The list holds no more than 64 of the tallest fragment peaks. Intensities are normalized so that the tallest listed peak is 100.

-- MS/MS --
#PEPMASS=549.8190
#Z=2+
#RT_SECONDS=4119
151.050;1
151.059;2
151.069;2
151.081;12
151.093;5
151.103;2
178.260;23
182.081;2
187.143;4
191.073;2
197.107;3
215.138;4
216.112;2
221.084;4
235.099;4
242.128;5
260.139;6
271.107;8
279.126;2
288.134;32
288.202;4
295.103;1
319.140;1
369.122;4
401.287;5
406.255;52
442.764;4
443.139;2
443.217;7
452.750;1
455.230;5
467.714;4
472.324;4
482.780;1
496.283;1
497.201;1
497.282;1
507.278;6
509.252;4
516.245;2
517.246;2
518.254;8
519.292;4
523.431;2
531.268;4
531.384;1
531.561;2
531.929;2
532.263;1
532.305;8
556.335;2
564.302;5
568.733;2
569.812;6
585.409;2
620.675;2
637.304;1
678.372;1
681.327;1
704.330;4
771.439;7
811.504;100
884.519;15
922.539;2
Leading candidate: WTPELAILR 0.99
PTMs: none | Calculated monoisotopic mass: 1097.6233 Da | Error: +0.1 ppm | Share of listed intensity explained: 48% | Cleavages seen: 5 of 8 | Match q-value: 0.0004 | Protein: Tetratricopeptide repeat protein 27 (TTC27, Q6P3X3) | Organism: Homo sapiens
Fragment assignments: 260.139 a2 | 288.134 b2 | 288.202 y2 | 401.287 y3 | 406.255 y7^2 | 472.324 y4 | 585.409 y5 | 811.504 y7

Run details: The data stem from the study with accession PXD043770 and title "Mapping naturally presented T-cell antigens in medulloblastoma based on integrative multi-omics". The sample analysed here came from Homo sapiens. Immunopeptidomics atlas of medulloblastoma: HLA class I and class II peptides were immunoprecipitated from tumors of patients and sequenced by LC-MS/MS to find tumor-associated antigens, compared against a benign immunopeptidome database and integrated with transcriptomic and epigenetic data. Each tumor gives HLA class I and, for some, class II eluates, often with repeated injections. Recorded for this sample: material: brain tumor tissue; clinical group: medulloblastoma; extract: HLA class I immunoprecipitation (W6/32). No enzymatic digestion preceded the measurement of these peptides. Fragment spectra were generated by CID and measured on Orbitrap Fusion Lumos.